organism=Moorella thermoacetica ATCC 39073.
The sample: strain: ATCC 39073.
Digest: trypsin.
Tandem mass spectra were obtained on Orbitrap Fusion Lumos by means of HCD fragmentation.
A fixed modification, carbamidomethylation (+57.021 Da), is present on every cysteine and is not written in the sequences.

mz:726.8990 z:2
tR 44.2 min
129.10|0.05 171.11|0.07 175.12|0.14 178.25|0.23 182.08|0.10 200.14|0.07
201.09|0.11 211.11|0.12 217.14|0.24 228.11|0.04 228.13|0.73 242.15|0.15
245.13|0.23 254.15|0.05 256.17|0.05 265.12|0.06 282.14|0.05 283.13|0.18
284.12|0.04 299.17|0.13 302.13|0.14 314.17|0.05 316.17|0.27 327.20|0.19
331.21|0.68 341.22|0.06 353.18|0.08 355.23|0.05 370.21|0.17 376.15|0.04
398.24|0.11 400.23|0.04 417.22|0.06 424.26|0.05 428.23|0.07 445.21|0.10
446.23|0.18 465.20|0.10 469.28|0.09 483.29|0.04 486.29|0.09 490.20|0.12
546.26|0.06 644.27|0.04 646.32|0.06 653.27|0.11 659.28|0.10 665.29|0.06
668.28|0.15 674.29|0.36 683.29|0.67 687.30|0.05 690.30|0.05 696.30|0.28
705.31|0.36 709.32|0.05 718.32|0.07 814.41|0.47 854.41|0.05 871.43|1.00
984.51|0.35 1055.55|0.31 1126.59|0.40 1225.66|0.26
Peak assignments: 171.11 [internal-VA], 175.12 [y1], 200.14 [a2], 201.09 [internal-AE], 211.11 [b2-NH3], 228.13 [b2], 242.15 [internal-VAA], 256.17 [internal-AAI], 299.17 [internal-QVA], 327.20 [b3], 331.21 [y3], 355.23 [internal-VAAI], 370.21 [internal-QVAA], 398.24 [b4], 428.23 [y4-H2O], 446.23 [y4], 469.28 [b5], 646.32 [y6], 814.41 [y8], 871.43 [y9], 984.51 [y10], 1055.55 [y11], 1126.59 [y12], 1225.66 [y13]
Candidates, best first: {"VQVAAIGPAAEN[+0.9840]GVR": 0.90}
Mods: deamidation on N12; Elemental formula: C62H105N19O21; Theoretical neutral mass: 1451.7732 Da; Precursor mass error: +7.0 ppm; Bond coverage: 10 of 14; Measured neutral mass: 1451.783 Da; Residues whose order the peaks leave open: V1-Q2, P8-A9, A10-E11, G13-V14